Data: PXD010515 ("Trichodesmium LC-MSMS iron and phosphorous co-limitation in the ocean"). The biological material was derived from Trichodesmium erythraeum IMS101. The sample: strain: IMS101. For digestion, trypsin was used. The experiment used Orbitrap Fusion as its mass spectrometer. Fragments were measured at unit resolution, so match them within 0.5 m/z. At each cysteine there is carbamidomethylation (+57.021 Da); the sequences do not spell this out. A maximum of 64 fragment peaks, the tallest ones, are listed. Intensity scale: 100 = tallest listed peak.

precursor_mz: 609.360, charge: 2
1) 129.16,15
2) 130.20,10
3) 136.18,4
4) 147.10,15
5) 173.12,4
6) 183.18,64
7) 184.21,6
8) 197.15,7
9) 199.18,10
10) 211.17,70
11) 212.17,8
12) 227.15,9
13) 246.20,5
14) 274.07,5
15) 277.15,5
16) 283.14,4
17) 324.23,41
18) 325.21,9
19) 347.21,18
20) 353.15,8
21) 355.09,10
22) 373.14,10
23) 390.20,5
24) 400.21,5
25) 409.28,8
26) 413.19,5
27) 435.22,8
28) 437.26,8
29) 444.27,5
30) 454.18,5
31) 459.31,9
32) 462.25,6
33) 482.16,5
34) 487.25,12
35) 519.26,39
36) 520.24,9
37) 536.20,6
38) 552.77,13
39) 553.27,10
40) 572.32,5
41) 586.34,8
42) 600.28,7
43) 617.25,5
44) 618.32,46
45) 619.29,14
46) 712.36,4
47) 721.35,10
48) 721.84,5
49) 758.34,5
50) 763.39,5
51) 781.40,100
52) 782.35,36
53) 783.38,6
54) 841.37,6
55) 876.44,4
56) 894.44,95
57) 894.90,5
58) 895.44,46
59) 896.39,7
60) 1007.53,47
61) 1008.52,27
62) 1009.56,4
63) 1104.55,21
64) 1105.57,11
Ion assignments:
147.10: y1
246.20: y2
347.21: y3
462.25: y4
519.26: y5
618.32: y6
781.40: y7
894.44: y8
1007.53: y9
1104.55: y10
552.77: y10++
211.17: b2
324.23: b3
437.26: b4
129.16: y1-H2O
444.27: y4-H2O
763.39: y7-H2O
876.44: y8-H2O
183.18: a2
409.28: a4
572.32: a5
136.18: immonium Y
520.24: y5 isotope
619.29: y6 isotope
782.35: y7 isotope
1008.52: y9 isotope
1105.57: y10 isotope
Proposed peptide: IPLLYVGDTVK
Posterior probability: 99%
Competing matches: none close
Molecular formula: C58H96N12O16
Calculated monoisotopic mass: 1216.7067 Da
Intensity explained: 71%
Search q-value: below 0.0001
Protein match: Large ribosomal subunit protein bL19 (rplS, Q119S3)
Position in protein: 26-36
Taxon: Trichodesmium erythraeum
Order taken from the database: none